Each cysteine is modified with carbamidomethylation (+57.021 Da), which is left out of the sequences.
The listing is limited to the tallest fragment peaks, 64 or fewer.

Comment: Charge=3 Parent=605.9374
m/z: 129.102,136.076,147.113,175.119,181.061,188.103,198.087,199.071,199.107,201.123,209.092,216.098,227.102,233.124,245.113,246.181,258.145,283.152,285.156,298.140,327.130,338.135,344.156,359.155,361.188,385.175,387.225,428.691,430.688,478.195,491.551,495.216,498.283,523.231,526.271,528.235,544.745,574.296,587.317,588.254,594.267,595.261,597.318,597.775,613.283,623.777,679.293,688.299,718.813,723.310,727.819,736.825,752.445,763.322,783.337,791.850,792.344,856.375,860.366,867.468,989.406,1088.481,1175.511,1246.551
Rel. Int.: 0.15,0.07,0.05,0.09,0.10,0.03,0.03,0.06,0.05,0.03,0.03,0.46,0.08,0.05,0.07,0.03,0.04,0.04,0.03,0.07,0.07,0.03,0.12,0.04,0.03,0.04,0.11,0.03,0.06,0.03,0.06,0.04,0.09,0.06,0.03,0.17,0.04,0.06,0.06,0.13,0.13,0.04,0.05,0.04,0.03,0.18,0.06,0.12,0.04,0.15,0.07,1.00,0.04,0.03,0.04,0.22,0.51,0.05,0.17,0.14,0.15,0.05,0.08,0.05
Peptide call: SQQPDASIEHEASTCR, almost certain
Precursor error: +2.8 ppm
Bond coverage: 9 of 15
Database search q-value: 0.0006
Precursor neutral mass: 1814.790 Da
Order taken from the database: S1-Q2, D5-I8, S13-C15
Peak assignments: y(1) = 175.12; a(2) = 188.10; b(2)-H2O = 198.09; b(2)-NH3 = 199.07; SI internal = 201.12; b(2) = 216.10; b(3)-NH3 = 327.13; b(3) = 344.16; y(7) 2+ = 430.69; y(13) 3+ = 491.55; y(4) = 523.23; y(5) = 594.27; PDASIE internal = 613.28; y(12)-H2O 2+ = 679.29; y(12) 2+ = 688.30; y(6) = 723.31; y(13)-H2O 2+ = 727.82; y(13) 2+ = 736.83; y(14)-H2O 2+ = 791.85; y(14)-NH3 2+ = 792.34; y(15)-NH3 2+ = 856.38; y(7) = 860.37; y(8) = 989.41

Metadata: Experimental condition: organism: Synechococcus; treatment: cyanophage infection. Enzyme used for proteolysis: trypsin. Mass spectrometer: Q Exactive. Fragmentation method: HCD.